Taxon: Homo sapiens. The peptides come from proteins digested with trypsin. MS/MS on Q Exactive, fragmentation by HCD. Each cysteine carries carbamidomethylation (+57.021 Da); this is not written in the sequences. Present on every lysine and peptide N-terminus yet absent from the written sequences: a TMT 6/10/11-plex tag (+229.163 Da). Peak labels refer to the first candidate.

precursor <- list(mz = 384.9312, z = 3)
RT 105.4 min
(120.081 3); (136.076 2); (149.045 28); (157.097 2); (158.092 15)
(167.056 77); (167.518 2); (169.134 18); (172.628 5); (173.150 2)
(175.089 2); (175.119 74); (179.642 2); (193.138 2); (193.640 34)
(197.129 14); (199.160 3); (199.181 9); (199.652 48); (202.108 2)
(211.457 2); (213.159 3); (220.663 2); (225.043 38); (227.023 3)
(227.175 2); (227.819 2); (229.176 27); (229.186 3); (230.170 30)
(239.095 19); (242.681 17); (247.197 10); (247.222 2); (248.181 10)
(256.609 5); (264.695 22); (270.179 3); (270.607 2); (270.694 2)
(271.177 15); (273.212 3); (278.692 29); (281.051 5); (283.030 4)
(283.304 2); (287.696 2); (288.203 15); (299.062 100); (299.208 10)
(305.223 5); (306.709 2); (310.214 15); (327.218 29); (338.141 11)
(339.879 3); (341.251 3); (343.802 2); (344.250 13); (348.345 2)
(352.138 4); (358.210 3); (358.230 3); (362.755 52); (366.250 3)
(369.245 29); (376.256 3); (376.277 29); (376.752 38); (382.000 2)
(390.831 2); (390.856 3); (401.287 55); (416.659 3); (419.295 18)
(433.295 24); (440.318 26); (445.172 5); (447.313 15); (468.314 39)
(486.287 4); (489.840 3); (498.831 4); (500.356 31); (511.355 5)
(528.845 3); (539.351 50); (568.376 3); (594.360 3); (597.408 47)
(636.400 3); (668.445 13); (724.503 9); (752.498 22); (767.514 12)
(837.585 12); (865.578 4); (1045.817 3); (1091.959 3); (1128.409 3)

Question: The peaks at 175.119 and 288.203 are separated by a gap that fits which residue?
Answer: The gap is 113.084, which matches leucine or isoleucine (L/I), residue mass 113.084.

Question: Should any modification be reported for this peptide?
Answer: No modification to report.

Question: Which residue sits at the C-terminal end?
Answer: That is arginine (R).

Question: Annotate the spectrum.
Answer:
  175.12 y1+
  401.29 y3+
  539.35 b3-NH3+
  597.41 y5+
  468.31 b2-NH3+
  376.75 b5++
  193.64 b1++
  500.36 y4+
  230.17 cleaved tag
  327.22 b4++
  278.69 b3++
  433.30 b6++
  752.50 b5+
  288.20 y2+
  310.21 PVL internal
  271.18 y2-NH3+
  158.09 y1-NH3+
  668.45 y6+
  767.51 y7+
  837.59 a6+
  299.21 y5++
  724.50 a5+
  865.58 b6+
  270.18 b3-NH3++
  489.84 b7++
  636.40 b4-NH3+

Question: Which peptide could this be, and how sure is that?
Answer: RVAPVLIR, 0.99

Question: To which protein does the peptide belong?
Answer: Glycylpeptide N-tetradecanoyltransferase 1 (NMT1, P30419), residues 258 to 265 (not unique: other genes encoding it, 1).

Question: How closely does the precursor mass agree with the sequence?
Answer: The calculated value is m/z 384.9308, and the resulting error is +1.1 ppm.